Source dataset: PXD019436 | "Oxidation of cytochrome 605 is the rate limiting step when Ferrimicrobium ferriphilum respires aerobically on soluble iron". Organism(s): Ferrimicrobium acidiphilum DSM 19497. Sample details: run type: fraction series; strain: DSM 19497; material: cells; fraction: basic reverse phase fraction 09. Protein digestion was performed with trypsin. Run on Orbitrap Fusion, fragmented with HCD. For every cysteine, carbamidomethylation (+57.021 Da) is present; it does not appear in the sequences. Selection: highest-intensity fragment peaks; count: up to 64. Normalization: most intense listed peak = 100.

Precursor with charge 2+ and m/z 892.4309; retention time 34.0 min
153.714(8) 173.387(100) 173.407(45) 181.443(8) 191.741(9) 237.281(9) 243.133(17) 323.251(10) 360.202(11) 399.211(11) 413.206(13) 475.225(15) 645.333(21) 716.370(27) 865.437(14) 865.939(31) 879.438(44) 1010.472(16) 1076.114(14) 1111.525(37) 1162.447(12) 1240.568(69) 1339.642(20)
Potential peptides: {"IETTVETMYAAVDANR": "99%"}
Modified residues: none
Chemical formula: C75H122N20O28S
Theoretical neutral mass: 1782.8458 Da
Explained intensity: 49%
Cleavages seen: 10 of 15
Neutral mass: 1782.847 Da
Residues the ladder does not order: I1-E2, A11-V12, A14-R16
Explained peaks:
- b2, 243.133
- y3, 360.202
- y4, 475.225
- y6, 645.333
- y7, 716.370
- y8, 879.438
- y9, 1010.472
- y10, 1111.525
- y11, 1240.568
- y12, 1339.642